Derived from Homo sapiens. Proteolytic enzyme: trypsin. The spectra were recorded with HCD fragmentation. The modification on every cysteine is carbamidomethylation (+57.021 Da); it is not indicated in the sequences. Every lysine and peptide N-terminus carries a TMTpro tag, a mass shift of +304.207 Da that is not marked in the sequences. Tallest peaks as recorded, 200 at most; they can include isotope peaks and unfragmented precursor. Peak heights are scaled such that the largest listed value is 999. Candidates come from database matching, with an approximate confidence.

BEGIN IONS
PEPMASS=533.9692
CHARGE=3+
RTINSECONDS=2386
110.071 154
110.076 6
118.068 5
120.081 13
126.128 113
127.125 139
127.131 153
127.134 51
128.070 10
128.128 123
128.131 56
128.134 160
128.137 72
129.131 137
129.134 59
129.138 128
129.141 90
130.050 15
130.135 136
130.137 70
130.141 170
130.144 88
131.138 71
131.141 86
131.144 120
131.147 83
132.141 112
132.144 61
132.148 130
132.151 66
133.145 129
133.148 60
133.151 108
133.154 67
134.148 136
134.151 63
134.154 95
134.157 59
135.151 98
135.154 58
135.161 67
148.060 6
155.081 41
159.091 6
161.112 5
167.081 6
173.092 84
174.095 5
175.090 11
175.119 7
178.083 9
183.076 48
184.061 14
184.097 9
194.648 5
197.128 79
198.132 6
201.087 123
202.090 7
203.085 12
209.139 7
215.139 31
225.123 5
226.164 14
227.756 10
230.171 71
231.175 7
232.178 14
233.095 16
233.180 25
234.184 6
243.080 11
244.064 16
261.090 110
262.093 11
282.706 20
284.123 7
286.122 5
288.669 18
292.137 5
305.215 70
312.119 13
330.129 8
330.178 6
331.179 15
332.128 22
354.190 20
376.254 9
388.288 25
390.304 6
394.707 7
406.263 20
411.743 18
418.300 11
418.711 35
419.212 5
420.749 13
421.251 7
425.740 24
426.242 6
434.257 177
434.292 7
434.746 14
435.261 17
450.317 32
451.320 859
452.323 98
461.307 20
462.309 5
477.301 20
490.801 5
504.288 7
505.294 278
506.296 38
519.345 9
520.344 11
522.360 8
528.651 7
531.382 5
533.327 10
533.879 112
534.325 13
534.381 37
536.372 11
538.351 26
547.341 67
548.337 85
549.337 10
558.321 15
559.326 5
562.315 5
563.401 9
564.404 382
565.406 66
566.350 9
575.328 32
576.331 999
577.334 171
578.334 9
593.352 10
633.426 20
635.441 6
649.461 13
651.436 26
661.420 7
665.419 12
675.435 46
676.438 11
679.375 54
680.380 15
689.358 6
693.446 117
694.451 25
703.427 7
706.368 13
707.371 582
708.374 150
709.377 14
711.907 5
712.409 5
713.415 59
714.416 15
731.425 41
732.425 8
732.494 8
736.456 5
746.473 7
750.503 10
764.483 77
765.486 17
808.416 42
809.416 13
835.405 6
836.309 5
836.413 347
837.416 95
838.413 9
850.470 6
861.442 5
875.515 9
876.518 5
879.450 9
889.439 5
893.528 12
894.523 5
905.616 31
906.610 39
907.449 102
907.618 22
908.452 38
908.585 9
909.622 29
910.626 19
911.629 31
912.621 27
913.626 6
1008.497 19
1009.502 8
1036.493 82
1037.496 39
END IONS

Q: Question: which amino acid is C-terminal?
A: K, that is, lysine.

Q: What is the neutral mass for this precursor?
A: The calculation (m/z − 1.00728) × 3 returns 1598.886 Da.

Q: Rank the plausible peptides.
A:
* EAAMEAEIK | confident

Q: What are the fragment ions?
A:
reporter ion 126.128
reporter ion 127.125
reporter ion 127.131
reporter ion 127.134
reporter ion 128.128
reporter ion 128.131
reporter ion 128.134
reporter ion 128.137
reporter ion 129.131
reporter ion 129.134
reporter ion 129.138
reporter ion 129.141
reporter ion 130.135
reporter ion 130.137
reporter ion 130.141
reporter ion 130.144
reporter ion 131.138
reporter ion 131.141
reporter ion 131.144
reporter ion 131.147
reporter ion 132.141
reporter ion 132.144
reporter ion 132.148
reporter ion 132.151
reporter ion 133.145
reporter ion 133.148
reporter ion 133.151
reporter ion 133.154
reporter ion 134.148
reporter ion 134.151
reporter ion 134.154
reporter ion 134.157
reporter ion 135.151
reporter ion 135.154
reporter ion 135.161
internal EA-CO 173.092
internal EA-CO isotope 174.095
internal AM-CO 175.090
internal EA-H2O 183.076
internal EA 201.087
internal EA isotope 202.090
internal AM 203.085
y1++ 226.164
internal ME-CO 233.095
internal ME-H2O 243.080
internal ME 261.090
internal ME isotope 262.093
y2++ 282.706
whole tag 305.215
internal EAE-H2O 312.119
internal EAE 330.129
internal AME 332.128
a1 406.263
b1 434.257
y1-NH3 434.292
b1 isotope 435.261
y1 451.320
y1 isotope 452.323
a2 477.301
b2 505.294
b2 isotope 506.296
a3 548.337
a3 isotope 549.337
b3-H2O 558.321
b3-H2O isotope 559.326
y2 564.404
y2 isotope 565.406
b3 576.331
b3 isotope 577.334
b3 2nd isotope 578.334
y3-H2O 675.435
y3-H2O isotope 676.438
a4 679.375
a4 isotope 680.380
b4-H2O 689.358
y3 693.446
y3 isotope 694.451
b4 707.371
b4 isotope 708.374
b4 2nd isotope 709.377
y4-H2O 746.473
y4 764.483
y4 isotope 765.486
a5 808.416
a5 isotope 809.416
b5 836.413
b5 isotope 837.416
b5 2nd isotope 838.413
y5-H2O 875.515
y5-H2O isotope 876.518
a6 879.450
b6-H2O 889.439
y5 893.528
b6 907.449
b6 isotope 908.452
a7 1008.497
a7 isotope 1009.502
b7 1036.493
b7 isotope 1037.496

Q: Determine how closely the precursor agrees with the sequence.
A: From the calculated m/z, 533.9684, an error of +1.4 ppm follows.

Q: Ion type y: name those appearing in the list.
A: y1, y2, y3, y4 and y5.

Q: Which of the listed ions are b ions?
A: b1, b2, b3, b4, b5, b6 and b7.